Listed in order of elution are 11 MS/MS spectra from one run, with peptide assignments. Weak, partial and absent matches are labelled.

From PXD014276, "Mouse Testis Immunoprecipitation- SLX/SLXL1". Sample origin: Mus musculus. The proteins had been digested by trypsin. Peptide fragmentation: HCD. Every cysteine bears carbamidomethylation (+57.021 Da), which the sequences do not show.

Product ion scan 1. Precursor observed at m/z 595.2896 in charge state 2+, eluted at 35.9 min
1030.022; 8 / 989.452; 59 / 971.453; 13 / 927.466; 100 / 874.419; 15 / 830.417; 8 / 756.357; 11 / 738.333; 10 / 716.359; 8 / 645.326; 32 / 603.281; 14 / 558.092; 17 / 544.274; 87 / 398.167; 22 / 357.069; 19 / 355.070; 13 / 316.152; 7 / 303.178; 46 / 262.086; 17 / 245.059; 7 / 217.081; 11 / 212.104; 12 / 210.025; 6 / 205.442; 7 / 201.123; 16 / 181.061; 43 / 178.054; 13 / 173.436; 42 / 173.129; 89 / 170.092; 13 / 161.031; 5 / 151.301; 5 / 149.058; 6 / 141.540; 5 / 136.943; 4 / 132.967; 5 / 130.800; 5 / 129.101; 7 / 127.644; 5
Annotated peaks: y1-H2O at 129.101, a2 at 173.129, b2 at 201.123, int. PGG at 212.104, int. DT at 217.081, b3 at 316.152, int. PGGAD at 398.167, y6 at 544.274, y7 at 645.326, y8-NH3 at 756.357, y9 at 874.419, y10-H2O at 971.453, y10 at 989.452
Matches:
1. SIDTQTPGGADK	0.90
Measured neutral mass: 1188.565 Da
Order taken from the database: S1-I2, T4-Q5, P7-K12

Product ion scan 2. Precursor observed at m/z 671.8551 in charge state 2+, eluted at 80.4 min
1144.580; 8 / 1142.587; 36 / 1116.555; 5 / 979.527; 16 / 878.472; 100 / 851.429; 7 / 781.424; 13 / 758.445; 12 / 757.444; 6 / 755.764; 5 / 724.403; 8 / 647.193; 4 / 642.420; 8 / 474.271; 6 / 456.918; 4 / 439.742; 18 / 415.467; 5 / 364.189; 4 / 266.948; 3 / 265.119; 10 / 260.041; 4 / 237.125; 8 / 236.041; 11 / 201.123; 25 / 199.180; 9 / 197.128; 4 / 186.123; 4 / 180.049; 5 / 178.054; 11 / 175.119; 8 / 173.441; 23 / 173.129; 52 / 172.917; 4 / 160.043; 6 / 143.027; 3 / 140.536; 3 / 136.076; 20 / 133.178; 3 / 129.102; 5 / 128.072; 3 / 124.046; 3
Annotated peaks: imm. Y at 136.076, a2 at 173.129, y1 at 175.119, b2 at 201.123, b3 at 364.189, y8 at 979.527, y9 at 1142.587
Matches:
1. SIYEFLSAEKR	0.90
Measured neutral mass: 1341.696 Da
Order taken from the database: S1-I2, E4-K10

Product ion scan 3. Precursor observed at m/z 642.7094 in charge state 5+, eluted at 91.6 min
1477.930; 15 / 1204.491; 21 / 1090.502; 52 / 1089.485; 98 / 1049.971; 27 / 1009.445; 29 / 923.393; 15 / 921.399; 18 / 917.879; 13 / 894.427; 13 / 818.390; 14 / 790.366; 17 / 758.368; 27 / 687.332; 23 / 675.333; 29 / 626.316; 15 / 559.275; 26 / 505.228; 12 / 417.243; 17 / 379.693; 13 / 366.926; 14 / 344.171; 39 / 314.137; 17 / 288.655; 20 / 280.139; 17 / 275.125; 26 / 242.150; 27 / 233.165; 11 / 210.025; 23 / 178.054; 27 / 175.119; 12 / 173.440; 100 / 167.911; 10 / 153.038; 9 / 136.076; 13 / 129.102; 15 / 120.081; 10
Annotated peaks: y1 at 175.119, int. ALG at 242.150, b2 at 275.125, b5^2+ at 280.139, b3-H2O at 314.137, b6^2+ at 344.171, b7^2+ at 379.693, y3 at 417.243, b5 at 559.275, int. PDKGDL at 626.316, y5 at 675.333, b6 at 687.332, b7 at 758.368, y6 at 790.366, y7 at 921.399, y9 at 1089.485, y10 at 1204.491
Matches:
1. HHGINQALGALPDKGDLMHDPAMDEELER	0.90
Measured neutral mass: 3208.511 Da
Order taken from the database: G3-N5, L8-H19, P21-A22, L27-E28

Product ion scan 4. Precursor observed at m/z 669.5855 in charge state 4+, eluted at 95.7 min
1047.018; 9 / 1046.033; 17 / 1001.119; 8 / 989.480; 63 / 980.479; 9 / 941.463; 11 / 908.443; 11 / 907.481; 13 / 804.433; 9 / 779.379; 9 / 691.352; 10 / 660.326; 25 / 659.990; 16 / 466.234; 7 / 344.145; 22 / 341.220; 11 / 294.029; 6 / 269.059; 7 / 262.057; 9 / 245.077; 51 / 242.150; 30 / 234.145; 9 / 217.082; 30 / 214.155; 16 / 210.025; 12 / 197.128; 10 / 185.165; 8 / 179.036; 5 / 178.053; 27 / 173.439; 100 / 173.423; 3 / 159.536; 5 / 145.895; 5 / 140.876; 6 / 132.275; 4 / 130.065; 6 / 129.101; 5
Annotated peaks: y1-H2O at 129.101, a2 at 217.082, y2 at 234.145, b2 at 245.077, int. VIQ at 341.220, b3 at 344.145, y17^3+ at 659.990, y17^3+ iso1 at 660.326, y7 at 779.379, y17-H2O^2+ at 980.479, y17^2+ at 989.480
Matches:
1. DEVIQIPTVEKEEEKESDELTSK	0.90
Measured neutral mass: 2674.313 Da
Order taken from the database: D1-E2, I4-I6, P7-E16, S17-T21, S22-K23

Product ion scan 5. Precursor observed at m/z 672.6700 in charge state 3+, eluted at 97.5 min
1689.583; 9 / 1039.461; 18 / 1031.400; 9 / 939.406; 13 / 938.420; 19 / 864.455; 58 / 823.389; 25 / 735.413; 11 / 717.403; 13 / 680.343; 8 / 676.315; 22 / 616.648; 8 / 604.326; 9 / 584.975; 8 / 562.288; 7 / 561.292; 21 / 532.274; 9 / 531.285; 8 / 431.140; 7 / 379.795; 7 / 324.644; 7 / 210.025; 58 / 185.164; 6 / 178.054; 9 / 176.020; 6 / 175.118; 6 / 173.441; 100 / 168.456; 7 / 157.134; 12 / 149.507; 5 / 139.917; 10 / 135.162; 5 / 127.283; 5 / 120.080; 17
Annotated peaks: imm. F at 120.080, a2 at 157.134, int. DADE at 431.140, b10-NH3^2+ at 531.285, y5 at 561.292, b6-H2O at 604.326, y6 at 676.315, b7-H2O at 717.403, b7 at 735.413, y7 at 823.389, b8 at 864.455, y8 at 938.420, y9 at 1039.461
Matches:
1. ALQAHTIEITDFDADEVK	0.90
Measured neutral mass: 2014.988 Da
Order taken from the database: A1-I7, A14-K18

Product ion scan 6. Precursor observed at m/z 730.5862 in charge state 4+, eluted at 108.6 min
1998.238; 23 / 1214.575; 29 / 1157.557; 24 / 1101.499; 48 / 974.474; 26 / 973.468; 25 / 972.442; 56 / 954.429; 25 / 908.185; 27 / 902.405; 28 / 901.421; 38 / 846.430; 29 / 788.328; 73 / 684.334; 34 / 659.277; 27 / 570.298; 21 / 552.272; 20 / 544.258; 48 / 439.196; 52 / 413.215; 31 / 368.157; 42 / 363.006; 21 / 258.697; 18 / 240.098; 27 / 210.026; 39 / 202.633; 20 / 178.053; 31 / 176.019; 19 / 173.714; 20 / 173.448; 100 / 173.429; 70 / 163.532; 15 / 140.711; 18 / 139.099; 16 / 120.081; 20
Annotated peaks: b2-H2O at 240.098, b3-H2O at 368.157, y3 at 413.215, b4-H2O at 439.196, y4 at 544.258, b5-H2O at 552.272, b5 at 570.298, y5 at 659.277, b6 at 684.334, y6 at 788.328, y7 at 901.421, y8-H2O at 954.429, y8 at 972.442, y9 at 1101.499, y10 at 1214.575
Matches:
1. EQQALNLSECSQSQTLEAIEDMHEK isolated at M+1	0.85
2. EQQALKLSECSQSPTMEAIEDMHEK	0.05
More than one sequence is compatible with the scan.
Measured neutral mass: 2918.316 Da (M+1 peak)
Order taken from the database: E1-L5, L7-T15, H23-K25

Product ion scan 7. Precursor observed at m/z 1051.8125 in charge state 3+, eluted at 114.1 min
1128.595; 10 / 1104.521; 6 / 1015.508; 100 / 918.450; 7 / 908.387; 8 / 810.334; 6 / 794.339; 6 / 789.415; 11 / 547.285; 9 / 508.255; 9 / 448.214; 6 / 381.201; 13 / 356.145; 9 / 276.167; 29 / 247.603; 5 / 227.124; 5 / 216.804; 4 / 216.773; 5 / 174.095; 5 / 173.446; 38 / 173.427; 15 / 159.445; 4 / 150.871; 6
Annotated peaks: y2 at 276.167, int. PEE at 356.145, y4 at 448.214, y9^2+ at 508.255, y5 at 547.285, y7 at 789.415, y8 at 918.450, y9 at 1015.508, y10 at 1128.595
Matches:
1. LDLM(+15.99)EEQNPVTHDDENEIPEEIVGDTR	0.90
Measured neutral mass: 3152.416 Da
Order taken from the database: L1-E17, E21-I22, G24-D25, T26-R27

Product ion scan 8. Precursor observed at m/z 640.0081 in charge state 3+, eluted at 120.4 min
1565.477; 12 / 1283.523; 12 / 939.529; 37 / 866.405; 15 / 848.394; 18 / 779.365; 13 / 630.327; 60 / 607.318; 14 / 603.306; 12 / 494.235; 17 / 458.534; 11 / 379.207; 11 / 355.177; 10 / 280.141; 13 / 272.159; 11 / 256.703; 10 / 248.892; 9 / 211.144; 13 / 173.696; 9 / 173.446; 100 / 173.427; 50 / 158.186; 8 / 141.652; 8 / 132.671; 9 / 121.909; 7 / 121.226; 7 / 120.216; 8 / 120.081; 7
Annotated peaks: b3 at 280.141, int. PAW at 355.177, b4 at 379.207, b5 at 494.235, b6 at 607.318, y5 at 630.327, b8 at 779.365, b9-H2O at 848.394, b9 at 866.405, y8 at 939.529
Matches:
1. AAHVDLGDSLPLVPAWEK	0.90
Measured neutral mass: 1917.002 Da
Order taken from the database: A1-H3, G7-D8, P11-V13, P14-K18

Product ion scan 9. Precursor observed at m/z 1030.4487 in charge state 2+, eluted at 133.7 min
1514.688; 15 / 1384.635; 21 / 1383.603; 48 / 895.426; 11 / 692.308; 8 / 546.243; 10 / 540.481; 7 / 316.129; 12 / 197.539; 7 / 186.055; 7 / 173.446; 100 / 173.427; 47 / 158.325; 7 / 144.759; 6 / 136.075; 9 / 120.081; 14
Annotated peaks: imm. F at 120.081, b4 at 546.243, y12^2+ at 692.308, y8 at 895.426, y12 at 1383.603, y13 at 1514.688
Matches:
1. VMWEMPFDEEASAQSFR	0.60
2. another sequence or form	0.40
Measured neutral mass: 2058.883 Da

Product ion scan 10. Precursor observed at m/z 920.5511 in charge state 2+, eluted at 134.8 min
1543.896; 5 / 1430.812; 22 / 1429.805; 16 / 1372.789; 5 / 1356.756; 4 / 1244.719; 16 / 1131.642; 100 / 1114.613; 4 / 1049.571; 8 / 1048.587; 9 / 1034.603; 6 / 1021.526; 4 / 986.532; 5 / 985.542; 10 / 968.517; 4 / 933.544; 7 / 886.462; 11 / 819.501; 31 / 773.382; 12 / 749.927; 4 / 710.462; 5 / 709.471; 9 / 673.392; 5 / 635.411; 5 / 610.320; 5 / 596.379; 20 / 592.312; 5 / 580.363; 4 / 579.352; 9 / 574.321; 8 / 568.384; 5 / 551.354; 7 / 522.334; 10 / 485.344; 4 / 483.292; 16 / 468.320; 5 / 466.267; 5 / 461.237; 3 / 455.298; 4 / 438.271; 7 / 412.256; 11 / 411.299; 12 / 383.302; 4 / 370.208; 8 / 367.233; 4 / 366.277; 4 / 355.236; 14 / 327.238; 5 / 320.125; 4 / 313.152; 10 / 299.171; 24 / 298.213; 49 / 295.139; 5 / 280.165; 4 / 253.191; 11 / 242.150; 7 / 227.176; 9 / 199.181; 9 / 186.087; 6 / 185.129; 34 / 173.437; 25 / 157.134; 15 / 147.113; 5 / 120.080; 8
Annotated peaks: y1 at 147.113, a2 at 157.134, b2 at 185.129, int. GQ at 186.087, int. II-CO at 199.181, int. II at 227.176, int. QL at 242.150, int. PTN-H2O at 295.139, b3 at 298.213, int. LGQ at 299.171, int. PTN at 313.152, a4 at 383.302, b4 at 411.299, int. ILGQ at 412.256, int. PSLY at 461.237, b5 at 468.320, y4 at 522.334, a6 at 568.384, int. PSLYL at 574.321, b6-NH3 at 579.352, b6 at 596.379, int. PTNPSL at 610.320, y5 at 635.411, int. PSLYLV at 673.392, b7 at 709.471, y7 at 819.501, y8 at 933.544, y9 at 1034.603, y10-NH3 at 1114.613, y10 at 1131.642, y11 at 1244.719, y12 at 1372.789, y13 at 1429.805, y13 iso1 at 1430.812
Matches:
1. AIILGQLPTNPSLYLVK	0.99
Measured neutral mass: 1839.088 Da
Order taken from the database: A1-I2, P11-S12, Y14-V16

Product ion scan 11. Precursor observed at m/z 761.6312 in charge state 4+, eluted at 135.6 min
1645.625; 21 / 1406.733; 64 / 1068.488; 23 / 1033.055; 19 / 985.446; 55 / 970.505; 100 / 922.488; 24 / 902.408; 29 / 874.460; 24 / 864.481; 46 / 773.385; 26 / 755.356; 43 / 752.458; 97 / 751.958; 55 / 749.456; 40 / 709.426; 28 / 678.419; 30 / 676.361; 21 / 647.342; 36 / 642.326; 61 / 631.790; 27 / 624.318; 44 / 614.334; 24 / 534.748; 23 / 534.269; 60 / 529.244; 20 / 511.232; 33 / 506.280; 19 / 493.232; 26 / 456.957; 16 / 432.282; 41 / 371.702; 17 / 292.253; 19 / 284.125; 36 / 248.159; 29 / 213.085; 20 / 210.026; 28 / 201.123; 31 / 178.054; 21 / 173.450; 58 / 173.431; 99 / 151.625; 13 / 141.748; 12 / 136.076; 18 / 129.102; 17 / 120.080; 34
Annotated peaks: imm. F at 120.080, y1-H2O at 129.102, imm. Y at 136.076, a2 at 201.123, y2 at 248.159, int. PAD at 284.125, y4 at 432.282, b8-H2O^2+ at 493.232, b4-H2O at 511.232, b4 at 529.244, int. PADIH at 534.269, a5 at 614.334, b5-H2O at 624.318, b5 at 642.326, y18^3+ at 647.342, y6 at 678.419, y7 at 749.456, b6-H2O at 755.356, y8 at 864.481, b7 at 902.408, y18^2+ at 970.505, b8-H2O at 985.446, y13 at 1406.733
Matches:
1. EVYHLMETTPADIHPNSMLDAFVALTK	0.90
Measured neutral mass: 3042.496 Da
Order taken from the database: E1-H4, M6-E7, P10-H14, P15-L19, F22-V23, A24-L25, T26-K27